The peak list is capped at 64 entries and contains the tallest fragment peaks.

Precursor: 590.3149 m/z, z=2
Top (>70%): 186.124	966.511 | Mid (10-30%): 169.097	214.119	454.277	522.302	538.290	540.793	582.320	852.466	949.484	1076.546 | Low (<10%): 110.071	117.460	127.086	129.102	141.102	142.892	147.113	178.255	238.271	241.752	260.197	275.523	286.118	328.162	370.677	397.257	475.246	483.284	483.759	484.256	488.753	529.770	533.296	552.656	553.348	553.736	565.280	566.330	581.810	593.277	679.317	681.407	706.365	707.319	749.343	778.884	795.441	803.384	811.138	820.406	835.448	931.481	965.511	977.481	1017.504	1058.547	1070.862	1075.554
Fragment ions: 147.113 = y_1, 260.197 = y_2, 397.257 = y_3, 454.277 = y_4, 553.348 = y_5, 681.407 = y_6, 795.441 = y_7, 852.466 = y_8, 966.511 = y_9, 483.759 = y_9++, 533.296 = y_10++, 214.119 = b_2, 328.162 = b_3, 129.102 = y_1-H2O, 835.448 = y_8-NH3, 949.484 = y_9-NH3, 475.246 = y_9-NH3++, 186.124 = a_2, 581.810 = p-NH3++, 286.118 = internal-NGN, 110.071 = H immonium
Best match: NVNGNQVGHLK
Confidence in the match: 99%
Chemical formula: C49H82N18O16; Bonds covered: 10 of 10; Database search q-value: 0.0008

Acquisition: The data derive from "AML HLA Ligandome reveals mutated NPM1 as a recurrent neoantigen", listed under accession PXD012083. The sample material stems from Homo sapiens. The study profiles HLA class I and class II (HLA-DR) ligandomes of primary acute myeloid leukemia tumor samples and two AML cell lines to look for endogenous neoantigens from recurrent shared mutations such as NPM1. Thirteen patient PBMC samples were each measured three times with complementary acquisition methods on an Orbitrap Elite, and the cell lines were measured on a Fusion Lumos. Sample details: clinical group: acute myeloid leukemia; extract: HLA-bound peptides (immunoprecipitation). The peptides were analyzed without enzymatic digestion. Fragmentation used: HCD.